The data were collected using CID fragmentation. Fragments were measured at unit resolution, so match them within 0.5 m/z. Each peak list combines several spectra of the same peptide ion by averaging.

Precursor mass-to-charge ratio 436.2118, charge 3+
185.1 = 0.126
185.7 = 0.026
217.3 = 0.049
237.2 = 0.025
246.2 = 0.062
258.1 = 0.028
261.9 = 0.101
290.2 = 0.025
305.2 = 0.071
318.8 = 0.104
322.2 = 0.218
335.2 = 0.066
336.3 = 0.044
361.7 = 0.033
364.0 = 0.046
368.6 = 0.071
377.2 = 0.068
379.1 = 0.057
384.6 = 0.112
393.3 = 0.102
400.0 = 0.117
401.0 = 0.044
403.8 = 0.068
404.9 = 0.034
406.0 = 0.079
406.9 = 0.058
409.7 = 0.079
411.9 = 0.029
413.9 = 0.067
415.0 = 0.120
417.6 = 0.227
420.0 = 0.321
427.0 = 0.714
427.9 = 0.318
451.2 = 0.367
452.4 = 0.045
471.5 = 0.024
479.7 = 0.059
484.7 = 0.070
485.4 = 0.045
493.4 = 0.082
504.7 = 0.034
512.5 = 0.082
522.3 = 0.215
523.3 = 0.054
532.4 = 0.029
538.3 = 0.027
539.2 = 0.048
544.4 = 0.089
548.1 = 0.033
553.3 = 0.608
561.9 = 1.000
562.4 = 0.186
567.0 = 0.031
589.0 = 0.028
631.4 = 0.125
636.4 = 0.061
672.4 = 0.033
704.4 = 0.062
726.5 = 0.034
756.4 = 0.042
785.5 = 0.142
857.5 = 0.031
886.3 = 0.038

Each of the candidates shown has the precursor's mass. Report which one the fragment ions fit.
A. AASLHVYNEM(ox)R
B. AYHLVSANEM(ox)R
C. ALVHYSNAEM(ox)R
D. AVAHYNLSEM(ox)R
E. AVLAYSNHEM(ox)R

Answer: C
Ion types: b and y; matched: 7 for A, 10 for B, 16 for C, 6 for D and 5 for E.

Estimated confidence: very strong, 99%
Ions assigned: y9^2+ at 561.9, y3 at 451.2, b8-H2O^2+ at 420.0, y2 at 322.2, y4 at 522.3, b7 at 785.5, b2 at 185.1, y5^2+ at 318.8, b7^2+ or a4 at 393.3, y4^2+ at 261.9, b9^2+ at 493.4, y8^2+ at 512.5, y2-NH3 at 305.2, y5 at 636.4, y4 isotope at 523.3, y3 isotope at 452.4